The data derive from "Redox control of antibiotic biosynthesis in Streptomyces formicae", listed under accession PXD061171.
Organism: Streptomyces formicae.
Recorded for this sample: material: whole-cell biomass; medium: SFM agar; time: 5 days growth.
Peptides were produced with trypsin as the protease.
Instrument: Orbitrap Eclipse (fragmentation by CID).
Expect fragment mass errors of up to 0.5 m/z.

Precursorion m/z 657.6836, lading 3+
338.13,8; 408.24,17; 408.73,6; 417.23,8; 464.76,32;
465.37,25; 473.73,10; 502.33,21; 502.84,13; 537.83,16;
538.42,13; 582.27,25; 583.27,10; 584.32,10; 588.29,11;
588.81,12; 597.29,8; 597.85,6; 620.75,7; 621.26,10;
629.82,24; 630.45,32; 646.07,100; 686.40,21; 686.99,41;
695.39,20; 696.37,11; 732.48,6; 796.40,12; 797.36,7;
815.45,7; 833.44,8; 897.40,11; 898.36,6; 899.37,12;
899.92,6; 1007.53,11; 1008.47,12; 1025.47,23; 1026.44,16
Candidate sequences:
1) (tmtpro)-GELQTIGATTLDEYR | 0.99
PTMs: a TMTpro tag on the N-terminus | Elemental formula: C79[13C]7H140N20[15N]2O30 | Monoisotopic mass: 1970.0281 Da | Bond coverage: 9 of 14 | Measured neutral mass: 1970.029 Da | Order taken from the database: G1-Q4, D12-E13, Y14-R15
Interpreted peaks: [(338.13, "y2"), (502.33, "b7(2+)"), (537.83, "b8(2+)"), (582.27, "y4"), (583.27, "y4 13C"), (588.81, "b9(2+)"), (620.75, "y11(2+)"), (686.40, "b11-H2O(2+)"), (695.39, "y5"), (696.37, "y5 13C"), (732.48, "b4"), (796.40, "y6"), (797.36, "y6 13C"), (815.45, "b5-H2O"), (833.44, "b5"), (897.40, "y7"), (898.36, "y7 13C"), (1007.53, "y9-H2O"), (1008.47, "y9-NH3"), (1025.47, "y9"), (1026.44, "y9 13C")]